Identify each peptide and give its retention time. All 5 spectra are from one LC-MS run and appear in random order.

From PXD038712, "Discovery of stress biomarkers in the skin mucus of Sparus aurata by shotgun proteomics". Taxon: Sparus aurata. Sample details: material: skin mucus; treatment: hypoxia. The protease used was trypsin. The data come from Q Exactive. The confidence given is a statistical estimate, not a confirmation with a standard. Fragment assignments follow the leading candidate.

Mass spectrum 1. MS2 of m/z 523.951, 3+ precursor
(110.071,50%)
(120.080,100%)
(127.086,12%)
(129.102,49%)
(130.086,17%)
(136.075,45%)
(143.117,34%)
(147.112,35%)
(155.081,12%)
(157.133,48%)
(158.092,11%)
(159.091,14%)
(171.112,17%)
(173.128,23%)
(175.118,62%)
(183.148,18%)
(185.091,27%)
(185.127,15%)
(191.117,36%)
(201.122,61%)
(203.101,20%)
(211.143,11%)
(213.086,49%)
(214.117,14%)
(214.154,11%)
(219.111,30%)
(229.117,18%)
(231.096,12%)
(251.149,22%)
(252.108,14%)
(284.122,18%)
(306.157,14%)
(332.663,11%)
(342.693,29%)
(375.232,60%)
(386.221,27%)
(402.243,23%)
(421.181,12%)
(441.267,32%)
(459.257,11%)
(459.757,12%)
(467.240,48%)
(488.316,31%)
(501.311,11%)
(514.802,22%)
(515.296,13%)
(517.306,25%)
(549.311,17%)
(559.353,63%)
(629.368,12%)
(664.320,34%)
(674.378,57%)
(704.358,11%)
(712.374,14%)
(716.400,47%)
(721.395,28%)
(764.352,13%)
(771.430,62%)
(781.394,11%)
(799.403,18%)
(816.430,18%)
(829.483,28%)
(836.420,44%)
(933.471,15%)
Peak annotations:
110.071: H immonium
136.075: Y immonium
157.133: a2
158.092: y1-NH3
175.118: y1
185.127: b2
284.122: int PDA
375.232: y3
386.221: y7++
488.316: y4
549.311: b5
559.353: y5
674.378: y6
712.374: b6
771.430: y7
781.394: b7-H2O
799.403: b7
Call: AILHNYSPDAITVR
Confidence: 0.99
Another precursor seems to contribute: AFISQVGLGR/2 at m/z 524.30, with b2 219.111, y4 402.243, y5 501.311, y6 629.368, y7 716.400, y8 829.483
Elution time: 76.6 minutes

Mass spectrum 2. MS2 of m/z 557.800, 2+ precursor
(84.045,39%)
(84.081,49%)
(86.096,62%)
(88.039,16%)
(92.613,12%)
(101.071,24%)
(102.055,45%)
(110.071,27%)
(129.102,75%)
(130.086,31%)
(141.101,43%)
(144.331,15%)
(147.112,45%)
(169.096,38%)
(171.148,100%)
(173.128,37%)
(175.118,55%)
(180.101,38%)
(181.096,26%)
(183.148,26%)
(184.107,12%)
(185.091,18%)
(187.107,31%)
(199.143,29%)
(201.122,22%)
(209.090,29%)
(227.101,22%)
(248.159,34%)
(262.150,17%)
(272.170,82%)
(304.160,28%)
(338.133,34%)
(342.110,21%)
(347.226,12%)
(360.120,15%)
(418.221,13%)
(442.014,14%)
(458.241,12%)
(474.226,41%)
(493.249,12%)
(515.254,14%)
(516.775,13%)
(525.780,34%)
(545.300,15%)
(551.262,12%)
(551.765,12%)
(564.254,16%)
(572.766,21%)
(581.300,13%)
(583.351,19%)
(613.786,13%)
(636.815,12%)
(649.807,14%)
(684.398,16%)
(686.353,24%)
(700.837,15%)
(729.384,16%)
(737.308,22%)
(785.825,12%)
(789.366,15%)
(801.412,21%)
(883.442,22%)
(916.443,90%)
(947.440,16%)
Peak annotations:
84.045: E-H2O immonium
86.096: L/I immonium
88.039: D immonium
101.071: Q immonium
102.055: E immonium
171.148: a2
175.118: y1
199.143: b2
304.160: y2
545.300: y4
801.412: y6
916.443: y7
Call: VVDQQQIER
Confidence: 0.90
Elution time: 23.1 minutes

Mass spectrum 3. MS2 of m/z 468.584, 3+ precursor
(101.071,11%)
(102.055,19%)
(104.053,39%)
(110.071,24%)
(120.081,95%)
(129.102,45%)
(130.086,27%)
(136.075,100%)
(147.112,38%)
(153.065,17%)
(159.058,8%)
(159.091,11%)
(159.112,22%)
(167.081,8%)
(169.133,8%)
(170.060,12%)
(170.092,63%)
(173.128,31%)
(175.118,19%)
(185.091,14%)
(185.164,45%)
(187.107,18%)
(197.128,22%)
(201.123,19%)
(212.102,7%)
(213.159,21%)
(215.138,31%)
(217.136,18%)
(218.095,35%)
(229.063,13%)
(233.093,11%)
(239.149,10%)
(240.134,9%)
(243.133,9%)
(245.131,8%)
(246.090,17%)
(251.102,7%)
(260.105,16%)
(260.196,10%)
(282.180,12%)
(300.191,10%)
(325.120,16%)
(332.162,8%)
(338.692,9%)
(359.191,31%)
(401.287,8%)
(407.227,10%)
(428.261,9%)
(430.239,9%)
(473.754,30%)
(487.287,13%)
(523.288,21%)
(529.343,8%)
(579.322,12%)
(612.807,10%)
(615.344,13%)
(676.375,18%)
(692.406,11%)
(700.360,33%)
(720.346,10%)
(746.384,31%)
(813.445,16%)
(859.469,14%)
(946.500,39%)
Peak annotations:
101.071: Q immonium
104.053: M immonium
129.102: y1-H2O
130.086: y1-NH3
147.112: y1
218.095: a2
229.063: b2-NH3
246.090: b2
282.180: int LVS-H2O
300.191: int LVS
332.162: int SLM
359.191: y3
430.239: y7++
473.754: y8++
487.287: y4
615.344: y5
746.384: y6
859.469: y7
946.500: y8
Call: NMLVSLMQKPDK
Confidence: 0.99
Elution time: 87.3 minutes

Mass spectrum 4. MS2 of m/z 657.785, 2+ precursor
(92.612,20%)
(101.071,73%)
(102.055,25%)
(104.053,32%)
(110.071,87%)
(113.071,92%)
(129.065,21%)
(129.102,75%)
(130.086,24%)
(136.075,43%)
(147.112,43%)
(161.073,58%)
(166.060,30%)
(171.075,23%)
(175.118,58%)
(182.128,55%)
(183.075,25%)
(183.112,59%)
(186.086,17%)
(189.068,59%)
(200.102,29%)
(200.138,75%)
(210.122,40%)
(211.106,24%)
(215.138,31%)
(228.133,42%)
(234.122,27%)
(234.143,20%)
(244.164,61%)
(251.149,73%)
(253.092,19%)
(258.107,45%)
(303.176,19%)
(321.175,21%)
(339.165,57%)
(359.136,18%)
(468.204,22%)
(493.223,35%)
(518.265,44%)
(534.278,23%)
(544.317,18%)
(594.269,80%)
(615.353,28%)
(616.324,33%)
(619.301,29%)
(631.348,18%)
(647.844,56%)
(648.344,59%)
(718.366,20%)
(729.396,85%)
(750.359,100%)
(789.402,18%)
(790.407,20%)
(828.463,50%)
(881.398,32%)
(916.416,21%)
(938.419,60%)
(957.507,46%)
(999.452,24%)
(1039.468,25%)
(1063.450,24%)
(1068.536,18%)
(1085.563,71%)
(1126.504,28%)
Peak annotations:
104.053: M immonium
129.102: y1-H2O
130.086: y1-NH3
147.112: y1
161.073: a2
189.068: b2
234.143: y2
321.175: y3
359.136: b4-H2O
493.223: y5
594.269: y6
750.359: y8
881.398: y9
938.419: y10
1039.468: y11
1126.504: y12
Call: GMSTGMGVTGDSSK
Confidence: 0.99
Another precursor seems to contribute: QVQEVNAQLQR/2 at m/z 656.85, with y1 175.118, b2 228.133, y2 303.176, y4 544.317, y5 615.353, y6 729.396, y7 828.463, y8 957.507, y9 1085.563
Elution time: 30.9 minutes

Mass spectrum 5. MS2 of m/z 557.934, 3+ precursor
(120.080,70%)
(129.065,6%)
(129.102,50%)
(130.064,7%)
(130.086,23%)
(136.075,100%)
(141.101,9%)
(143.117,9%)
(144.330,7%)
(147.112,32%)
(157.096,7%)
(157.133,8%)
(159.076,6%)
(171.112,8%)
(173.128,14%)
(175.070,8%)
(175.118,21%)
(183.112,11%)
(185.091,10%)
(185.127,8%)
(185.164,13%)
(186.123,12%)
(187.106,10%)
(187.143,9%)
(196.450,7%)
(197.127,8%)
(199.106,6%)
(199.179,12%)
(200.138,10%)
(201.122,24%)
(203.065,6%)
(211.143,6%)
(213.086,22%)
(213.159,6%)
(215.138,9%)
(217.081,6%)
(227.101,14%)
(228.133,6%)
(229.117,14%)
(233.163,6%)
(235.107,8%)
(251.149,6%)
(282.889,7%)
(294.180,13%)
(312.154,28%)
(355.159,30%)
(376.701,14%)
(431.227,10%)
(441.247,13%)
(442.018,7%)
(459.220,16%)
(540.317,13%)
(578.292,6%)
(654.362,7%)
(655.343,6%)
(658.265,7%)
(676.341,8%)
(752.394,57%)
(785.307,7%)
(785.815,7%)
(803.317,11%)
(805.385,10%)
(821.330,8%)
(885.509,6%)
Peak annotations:
120.080: F immonium
129.102: y1-H2O
130.086: y1-NH3
136.075: Y immonium
147.112: y1
157.096: int SP-CO
175.070: int SS
185.091: int SP
197.127: int VP
199.106: int PE-CO
213.086: int PD
217.081: b2
227.101: int PE
294.180: y2
312.154: int VPD
355.159: int PEQ
376.701: y6++
441.247: y3
459.220: int PDVF
540.317: y4
655.343: y5
658.265: b6
752.394: y6
803.317: b7-H2O
821.330: b7
Call: ESSPEQYVPDVFFK
Confidence: 0.99
Elution time: 130.6 minutes